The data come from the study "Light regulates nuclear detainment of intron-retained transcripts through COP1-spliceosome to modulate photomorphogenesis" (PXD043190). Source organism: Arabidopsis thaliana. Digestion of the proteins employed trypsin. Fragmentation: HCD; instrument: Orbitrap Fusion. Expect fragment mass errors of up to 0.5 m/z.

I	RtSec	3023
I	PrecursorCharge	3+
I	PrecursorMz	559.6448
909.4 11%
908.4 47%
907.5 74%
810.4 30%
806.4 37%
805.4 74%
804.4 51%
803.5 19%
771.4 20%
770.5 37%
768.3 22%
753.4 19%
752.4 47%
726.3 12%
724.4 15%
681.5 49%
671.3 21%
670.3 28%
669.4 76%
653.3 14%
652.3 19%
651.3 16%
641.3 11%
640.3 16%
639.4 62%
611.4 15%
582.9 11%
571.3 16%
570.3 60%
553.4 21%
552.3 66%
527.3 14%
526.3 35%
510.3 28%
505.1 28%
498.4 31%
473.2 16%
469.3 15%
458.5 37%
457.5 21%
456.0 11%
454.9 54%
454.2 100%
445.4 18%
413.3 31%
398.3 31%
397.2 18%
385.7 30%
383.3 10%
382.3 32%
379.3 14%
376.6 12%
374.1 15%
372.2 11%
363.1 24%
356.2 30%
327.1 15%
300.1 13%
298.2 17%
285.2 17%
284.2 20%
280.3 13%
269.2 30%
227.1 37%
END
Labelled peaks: 269.2 (y2), 382.3 (y3), 383.3 (y3 iso1), 385.7 (b8²⁺), 445.4 (y8-H2O²⁺), 454.2 (y8²⁺), 469.3 (b5), 505.1 (y9²⁺), 552.3 (y5), 553.4 (y5 iso1), 570.3 (b6), 571.3 (b6 iso1), 582.9 (b12-H2O²⁺), 669.4 (b7), 670.3 (b7 iso1), 681.5 (y6), 770.5 (b8), 771.4 (b8 iso1), 810.4 (y7), 907.5 (y8), 908.4 (y8 iso1)
Interpretation: SGKPVTVTPEEGILIH 99%
Chemical formula: C75H125N19O24; Matched intensity: 43%; Termini: one end was not made by the enzyme; Stretches of unproven order: S1-V5, G12-I13, I15-H16